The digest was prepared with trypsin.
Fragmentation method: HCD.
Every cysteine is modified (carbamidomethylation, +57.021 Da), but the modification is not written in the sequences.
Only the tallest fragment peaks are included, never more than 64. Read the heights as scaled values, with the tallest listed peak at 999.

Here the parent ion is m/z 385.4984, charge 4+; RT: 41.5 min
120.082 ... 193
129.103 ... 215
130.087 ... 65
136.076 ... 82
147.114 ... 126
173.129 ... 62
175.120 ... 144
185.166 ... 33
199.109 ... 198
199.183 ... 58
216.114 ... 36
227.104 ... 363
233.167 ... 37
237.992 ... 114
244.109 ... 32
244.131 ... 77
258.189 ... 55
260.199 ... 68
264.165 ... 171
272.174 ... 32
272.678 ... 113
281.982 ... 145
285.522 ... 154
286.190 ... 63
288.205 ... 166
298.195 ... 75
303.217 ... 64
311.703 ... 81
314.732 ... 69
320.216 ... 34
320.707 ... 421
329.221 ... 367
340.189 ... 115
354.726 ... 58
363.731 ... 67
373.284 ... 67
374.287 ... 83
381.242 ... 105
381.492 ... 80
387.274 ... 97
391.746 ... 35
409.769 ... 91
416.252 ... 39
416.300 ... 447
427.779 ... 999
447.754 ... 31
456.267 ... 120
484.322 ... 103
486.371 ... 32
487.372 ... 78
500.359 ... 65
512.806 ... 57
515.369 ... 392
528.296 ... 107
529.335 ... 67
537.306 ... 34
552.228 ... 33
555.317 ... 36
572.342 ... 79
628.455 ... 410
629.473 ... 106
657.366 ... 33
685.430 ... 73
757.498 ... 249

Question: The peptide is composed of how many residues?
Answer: It has 13 residues.

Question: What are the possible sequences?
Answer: KDKSILPELVLRK
Estimated confidence: secure
Runners-up: -

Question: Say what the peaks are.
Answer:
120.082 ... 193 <none>
129.103 ... 215 <y1-H2O>
130.087 ... 65 <y1-NH3>
136.076 ... 82 <none>
147.114 ... 126 <y1>
173.129 ... 62 <none>
175.120 ... 144 <none>
185.166 ... 33 <none>
199.109 ... 198 <none>
199.183 ... 58 <none>
216.114 ... 36 <none>
227.104 ... 363 <b2-NH3>
233.167 ... 37 <none>
237.992 ... 114 <none>
244.109 ... 32 <none>
244.131 ... 77 <b2>
258.189 ... 55 <y4^2>
260.199 ... 68 <none>
264.165 ... 171 <none>
272.174 ... 32 <none>
272.678 ... 113 <none>
281.982 ... 145 <none>
285.522 ... 154 <y7^3>
286.190 ... 63 <y2-NH3>
288.205 ... 166 <none>
298.195 ... 75 <none>
303.217 ... 64 <y2>
311.703 ... 81 <none>
314.732 ... 69 <y5^2>
320.216 ... 34 <none>
320.707 ... 421 <none>
329.221 ... 367 <int KSI>
340.189 ... 115 <int LPE>
354.726 ... 58 <none>
363.731 ... 67 <none>
373.284 ... 67 <none>
374.287 ... 83 <none>
381.242 ... 105 <precursor-NH3^4>
381.492 ... 80 <precursor-NH3^4 M+1>
387.274 ... 97 <none>
391.746 ... 35 <b7^2>
409.769 ... 91 <none>
416.252 ... 39 <none>
416.300 ... 447 <y3>
427.779 ... 999 <y7^2>
447.754 ... 31 <b8-NH3^2>
456.267 ... 120 <b8^2>
484.322 ... 103 <y8^2>
486.371 ... 32 <none>
487.372 ... 78 <none>
500.359 ... 65 <none>
512.806 ... 57 <b9^2>
515.369 ... 392 <y4>
528.296 ... 107 <none>
529.335 ... 67 <none>
537.306 ... 34 <none>
552.228 ... 33 <none>
555.317 ... 36 <b5-NH3>
572.342 ... 79 <b5>
628.455 ... 410 <y5>
629.473 ... 106 <none>
657.366 ... 33 <none>
685.430 ... 73 <b6>
757.498 ... 249 <y6>

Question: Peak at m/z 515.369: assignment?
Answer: At m/z 515.369: y4, corresponding to the last 4 residues (VLRK), charge 1+.

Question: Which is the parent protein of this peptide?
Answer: Protocadherin alpha-12 (PCDHA12, Q9UN75), residues 186 to 198.

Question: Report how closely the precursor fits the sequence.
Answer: By calculation the m/z is 385.4962, which means an error of +5.8 ppm.